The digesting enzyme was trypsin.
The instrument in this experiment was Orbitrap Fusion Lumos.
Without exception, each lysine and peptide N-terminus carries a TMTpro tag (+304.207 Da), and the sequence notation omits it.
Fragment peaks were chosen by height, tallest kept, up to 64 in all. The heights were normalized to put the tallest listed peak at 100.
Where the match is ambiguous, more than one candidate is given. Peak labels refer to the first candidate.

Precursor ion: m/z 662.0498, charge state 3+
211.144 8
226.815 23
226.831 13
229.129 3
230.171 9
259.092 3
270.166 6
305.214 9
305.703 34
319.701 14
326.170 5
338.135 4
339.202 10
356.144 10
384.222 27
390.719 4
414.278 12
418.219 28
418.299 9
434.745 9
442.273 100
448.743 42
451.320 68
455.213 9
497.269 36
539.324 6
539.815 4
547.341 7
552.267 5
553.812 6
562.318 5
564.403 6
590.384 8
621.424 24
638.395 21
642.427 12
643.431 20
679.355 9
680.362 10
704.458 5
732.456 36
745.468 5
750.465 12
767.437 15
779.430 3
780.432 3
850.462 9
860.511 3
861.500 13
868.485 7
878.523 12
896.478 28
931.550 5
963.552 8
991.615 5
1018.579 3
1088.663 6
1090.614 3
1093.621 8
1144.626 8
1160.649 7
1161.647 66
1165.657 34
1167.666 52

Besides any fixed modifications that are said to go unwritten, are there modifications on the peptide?
Reportable modification: yes; formylation on T9.

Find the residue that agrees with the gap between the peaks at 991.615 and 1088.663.
The peaks are 97.048 apart, matching proline (P) with residue mass 97.053.

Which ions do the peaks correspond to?
451.320 y1, 564.403 y2, 621.424 y3, 750.465 y4, 878.523 y5, 991.615 y6, 1088.663 y7, 442.273 b1, 539.324 b2, 270.166 b2++, 638.395 b3, 319.701 b3++, 767.437 b4, 384.222 b4++, 896.478 b5, 448.743 b5++, 497.269 b6++, 553.812 b7++, 732.456 y4-H2O, 860.511 y5-H2O, 861.500 y5-NH3, 414.278 a1, 868.485 a5, 211.144 internal-PL, 259.092 internal-EE, 326.170 internal-PVE, 338.135 internal-EEP-H2O, 339.202 internal-PLQ, 356.144 internal-EEP, 455.213 internal-PVEE, 552.267 internal-PVEEP, 305.214 intact tag

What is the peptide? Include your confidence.
1) HPVEEPLQT[Formyl]GIK: 0.90

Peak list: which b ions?
b1, b2, b3, b4, b5, b6 and b7.